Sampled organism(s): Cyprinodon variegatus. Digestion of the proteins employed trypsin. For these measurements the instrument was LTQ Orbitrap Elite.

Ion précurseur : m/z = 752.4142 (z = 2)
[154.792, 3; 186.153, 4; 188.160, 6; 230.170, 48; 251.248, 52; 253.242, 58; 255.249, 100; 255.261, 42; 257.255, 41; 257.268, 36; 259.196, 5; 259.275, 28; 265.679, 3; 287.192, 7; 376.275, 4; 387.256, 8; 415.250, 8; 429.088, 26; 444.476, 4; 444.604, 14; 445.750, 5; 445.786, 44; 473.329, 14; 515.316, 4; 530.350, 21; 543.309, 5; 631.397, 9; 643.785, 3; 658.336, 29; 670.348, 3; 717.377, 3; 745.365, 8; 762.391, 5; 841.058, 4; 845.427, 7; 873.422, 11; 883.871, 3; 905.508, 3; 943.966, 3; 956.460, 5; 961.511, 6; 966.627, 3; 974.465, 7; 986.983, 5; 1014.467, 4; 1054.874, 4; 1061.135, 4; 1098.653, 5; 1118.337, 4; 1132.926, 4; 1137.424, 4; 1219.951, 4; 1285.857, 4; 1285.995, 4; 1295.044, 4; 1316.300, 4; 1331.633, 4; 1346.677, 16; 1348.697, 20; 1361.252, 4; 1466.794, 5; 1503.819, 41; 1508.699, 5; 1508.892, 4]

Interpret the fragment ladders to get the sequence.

The precursor m/z of 752.4142 at charge 2+ translates to a neutral mass of 1502.814 Da.

y ions, from the C-terminus, starting at water plus a proton (19.018):
y1 376.275: +357.257 = K(+229.16)
y2 473.329: +97.054 = P
y3 530.350: +57.021 = G
y4 631.397: +101.047 = T
y 961.511: +330.114 = a gap of unknown composition
Last y -> MH+ (whole peptide): 542.31 = a gap of unknown composition

Start at 1.007 (a proton) and follow the b series from the N-terminus:
b1 287.192: +286.185 = G with the terminal +229.16
b2 415.250: +128.058 = Q
b3 543.309: +128.059 = Q
b4 658.336: +115.027 = D
b5 745.365: +87.029 = S
b6 873.422: +128.057 = Q
b7 974.465: +101.043 = T
What is left from the last b ion to MH+ less water: 511.35 = a gap of unknown composition

matched_peptide = [+229.1629]-GQQDSQTGPK[+229.1629]; calculated_mass = 1502.809 Da.

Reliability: very high
Peak assignments:
intact tag	230.170
a1	259.196
b1	287.192
y1	376.275
a2	387.256
b2	415.250
y2	473.329
a3	515.316
y3	530.350
b3	543.309
y4	631.397
b4	658.336
a5	717.377
b5	745.365
a6	845.427
b6	873.422
b7-18	956.460
y7	961.511
b7	974.465
b8-17	1014.467
p	1503.819